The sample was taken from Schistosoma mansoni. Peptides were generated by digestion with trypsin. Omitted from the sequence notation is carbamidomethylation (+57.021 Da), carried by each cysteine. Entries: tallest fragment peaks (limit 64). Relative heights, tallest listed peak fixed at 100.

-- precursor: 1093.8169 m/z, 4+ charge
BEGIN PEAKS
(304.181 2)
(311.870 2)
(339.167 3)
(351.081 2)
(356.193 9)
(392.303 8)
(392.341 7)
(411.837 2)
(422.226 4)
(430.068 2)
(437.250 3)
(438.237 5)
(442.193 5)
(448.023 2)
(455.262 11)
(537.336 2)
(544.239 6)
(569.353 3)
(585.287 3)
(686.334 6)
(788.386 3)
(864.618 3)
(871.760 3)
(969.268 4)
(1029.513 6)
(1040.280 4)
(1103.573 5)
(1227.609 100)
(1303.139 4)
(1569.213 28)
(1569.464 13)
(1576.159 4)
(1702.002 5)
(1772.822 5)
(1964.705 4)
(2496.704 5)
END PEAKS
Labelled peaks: 339.167: b3-NH3+ | 356.193: b3+ | 422.226: y4+ | 437.250: b4-H2O+ | 438.237: b4-NH3+ | 442.193: int(PSEQ) | 455.262: b4+ | 585.287: y5+ | 686.334: y6+ | 1029.513: y9+ | 1227.609: y11+
Possible identities:
* QNIVILEVNNPSEQILNESQIIISNDNIPTTELTYTSSK - tentative
Measured neutral mass: 4371.238 Da